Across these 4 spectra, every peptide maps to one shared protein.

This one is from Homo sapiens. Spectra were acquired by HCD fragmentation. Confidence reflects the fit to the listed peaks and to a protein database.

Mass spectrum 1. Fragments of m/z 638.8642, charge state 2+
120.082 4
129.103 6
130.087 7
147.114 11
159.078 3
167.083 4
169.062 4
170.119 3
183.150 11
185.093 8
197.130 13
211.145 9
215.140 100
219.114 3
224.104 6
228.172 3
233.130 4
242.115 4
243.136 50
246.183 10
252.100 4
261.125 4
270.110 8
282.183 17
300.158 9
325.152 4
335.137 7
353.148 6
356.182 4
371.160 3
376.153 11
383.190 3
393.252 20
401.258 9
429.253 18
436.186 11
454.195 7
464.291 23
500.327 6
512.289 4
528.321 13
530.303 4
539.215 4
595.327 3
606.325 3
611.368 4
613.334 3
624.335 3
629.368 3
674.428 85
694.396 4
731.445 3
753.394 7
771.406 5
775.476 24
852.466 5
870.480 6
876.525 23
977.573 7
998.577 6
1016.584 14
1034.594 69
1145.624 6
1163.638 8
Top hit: IEGTTTPIAFVK
How sure: firm, 99%
Other contenders: n/a
Peak labels:
147.114 → y1
246.183 → y2
393.252 → y3
464.291 → y4
674.428 → y6
775.476 → y7
876.525 → y8
977.573 → y9
1034.594 → y10
1163.638 → y11
243.136 → b2
300.158 → b3
129.103 → y1-H2O
130.087 → y1-NH3
228.172 → y2-H2O
1016.584 → y10-H2O
1145.624 → y11-H2O
215.140 → a2
159.078 → int(GT)
183.150 → int(PI-CO)
211.145 → int(PI)
219.114 → int(AF)
282.183 → int(PIA)
429.253 → int(PIAF)
528.321 → int(PIAFV)
120.082 → F immonium

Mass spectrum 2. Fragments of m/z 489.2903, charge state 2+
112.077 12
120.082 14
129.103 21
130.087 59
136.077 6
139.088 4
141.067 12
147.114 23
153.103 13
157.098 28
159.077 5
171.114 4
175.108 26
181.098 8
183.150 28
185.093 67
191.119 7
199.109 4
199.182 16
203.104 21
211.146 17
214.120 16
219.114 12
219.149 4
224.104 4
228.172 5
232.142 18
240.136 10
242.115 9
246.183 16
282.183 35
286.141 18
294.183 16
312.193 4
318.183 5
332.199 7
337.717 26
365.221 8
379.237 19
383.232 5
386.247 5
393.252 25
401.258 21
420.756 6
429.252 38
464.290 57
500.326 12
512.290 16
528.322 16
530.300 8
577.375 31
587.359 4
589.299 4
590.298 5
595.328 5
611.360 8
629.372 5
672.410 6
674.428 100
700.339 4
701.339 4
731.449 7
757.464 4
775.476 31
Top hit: TTTPIAFVK
How sure: firm, 99%
Other contenders: n/a
Peak labels:
147.114 → y1
246.183 → y2
393.252 → y3
464.290 → y4
577.375 → y5
674.428 → y6
337.717 → y6²⁺
775.476 → y7
203.104 → b2
129.103 → y1-H2O
130.087 → y1-NH3
228.172 → y2-H2O
757.464 → y7-H2O
379.237 → y7-H2O²⁺
185.093 → b2-H2O
286.141 → b3-H2O
175.108 → a2
171.114 → int(TP-CO)
181.098 → int(TP-H2O)
183.150 → int(PI-CO)
191.119 → int(AF-CO)
199.109 → int(TP)
211.146 → int(PI)
219.114 → int(AF)
282.183 → int(PIA)
294.183 → int(TPI-H2O)
312.193 → int(TPI)
318.183 → int(AFV)
332.199 → int(IAF)
383.232 → int(TPIA)
429.252 → int(PIAF)
528.322 → int(PIAFV)
120.082 → F immonium

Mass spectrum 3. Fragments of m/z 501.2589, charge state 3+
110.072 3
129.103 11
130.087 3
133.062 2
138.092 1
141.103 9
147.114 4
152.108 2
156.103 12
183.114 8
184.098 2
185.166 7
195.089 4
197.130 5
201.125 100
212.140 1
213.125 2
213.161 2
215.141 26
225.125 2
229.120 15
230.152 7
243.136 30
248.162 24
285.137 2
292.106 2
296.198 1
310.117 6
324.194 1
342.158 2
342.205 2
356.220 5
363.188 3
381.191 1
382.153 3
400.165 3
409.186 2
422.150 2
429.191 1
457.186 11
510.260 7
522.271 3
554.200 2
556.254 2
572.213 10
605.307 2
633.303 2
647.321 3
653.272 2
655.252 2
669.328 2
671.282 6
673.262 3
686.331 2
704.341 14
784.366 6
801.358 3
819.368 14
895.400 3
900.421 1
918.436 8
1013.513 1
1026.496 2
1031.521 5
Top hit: DILELVDGHFDTK
How sure: firm, 99%
Other contenders: n/a
Peak labels:
147.114 → y1
248.162 → y2
363.188 → y3
510.260 → y4
647.321 → y5
704.341 → y6
819.368 → y7
918.436 → y8
1031.521 → y9
229.120 → b2
342.205 → b3
129.103 → y1-H2O
130.087 → y1-NH3
230.152 → y2-H2O
686.331 → y6-H2O
801.358 → y7-H2O
900.421 → y8-H2O
1013.513 → y9-H2O
324.194 → b3-H2O
669.328 → b12-H2O²⁺
201.125 → a2
185.166 → int(LV-CO)
195.089 → int(GH)
213.161 → int(LV)
215.141 → int(LE-CO)
225.125 → int(LE-H2O)
243.136 → int(LE)
285.137 → int(HF)
310.117 → int(DGH)
342.158 → int(GHF)
356.220 → int(ILE)
400.165 → int(HFD)
409.186 → int(VDGH)
457.186 → int(DGHF)
110.072 → H immonium

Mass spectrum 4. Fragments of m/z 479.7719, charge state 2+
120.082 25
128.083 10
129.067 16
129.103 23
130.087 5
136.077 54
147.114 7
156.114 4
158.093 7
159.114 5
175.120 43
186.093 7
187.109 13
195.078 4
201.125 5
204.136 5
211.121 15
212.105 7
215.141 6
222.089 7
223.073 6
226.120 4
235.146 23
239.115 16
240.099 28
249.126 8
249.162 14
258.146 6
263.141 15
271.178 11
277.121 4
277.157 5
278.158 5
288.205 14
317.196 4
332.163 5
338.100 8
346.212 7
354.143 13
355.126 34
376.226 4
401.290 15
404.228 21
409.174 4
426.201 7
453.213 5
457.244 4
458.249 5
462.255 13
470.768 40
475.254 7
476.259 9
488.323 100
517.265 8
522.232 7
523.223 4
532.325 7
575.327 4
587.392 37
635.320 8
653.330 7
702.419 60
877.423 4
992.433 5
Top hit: QQDVSLLR
How sure: firm, 99%
Other contenders: n/a
Peak labels:
175.120 → y1
288.205 → y2
401.290 → y3
488.323 → y4
587.392 → y5
702.419 → y6
158.093 → y1-NH3
271.178 → y2-NH3
239.115 → b2-H2O
240.099 → b2-NH3
354.143 → b3-H2O
355.126 → b3-NH3
453.213 → b4-H2O
653.330 → b6-H2O
470.768 → p-H2O²⁺
159.114 → int(VS-CO)
187.109 → int(VS)
201.125 → int(SL)

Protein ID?
Enolase-phosphatase E1 (ENOPH1, Q9UHY7).

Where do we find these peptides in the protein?
IEGTTTPIAFVK (17-28), TTTPIAFVK (20-28), QQDVSLLR (53-60), DILELVDGHFDTK (171-183).

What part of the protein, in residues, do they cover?
Residue count: 33 covered of 261 total (13%).